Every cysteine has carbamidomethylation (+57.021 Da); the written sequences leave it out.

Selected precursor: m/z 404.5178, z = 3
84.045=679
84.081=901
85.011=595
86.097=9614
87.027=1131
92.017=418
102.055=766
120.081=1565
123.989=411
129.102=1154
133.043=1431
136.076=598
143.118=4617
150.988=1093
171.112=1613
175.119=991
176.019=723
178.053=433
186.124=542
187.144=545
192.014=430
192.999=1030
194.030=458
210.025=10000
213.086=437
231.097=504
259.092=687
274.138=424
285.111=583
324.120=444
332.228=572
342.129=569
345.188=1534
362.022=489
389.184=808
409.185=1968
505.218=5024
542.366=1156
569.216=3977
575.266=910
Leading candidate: GLEETICSM(ox)R (60%)
Neutral mass: 1210.532 Da
Labelled peaks:
84.045  E-H2O immonium
86.097  L/I immonium
102.055  E immonium
133.043  C(cam) immonium
143.118  a2
171.112  b2
175.119  y1
285.111  y4^2
345.188  y3-CH4SO
409.185  y3
505.218  y4-CH4SO
569.216  y4

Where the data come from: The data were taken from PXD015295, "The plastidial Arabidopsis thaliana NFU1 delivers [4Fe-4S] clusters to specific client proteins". Taxon: Arabidopsis thaliana. Sample conditions: material: seedlings; time: 14 days; extract: anti-GFP co-immunoprecipitate. The proteins had been digested by trypsin. The spectra were recorded on Q Exactive. Peaks come from MaxQuant's processed lists, in which most multiply charged fragments are given as 1+.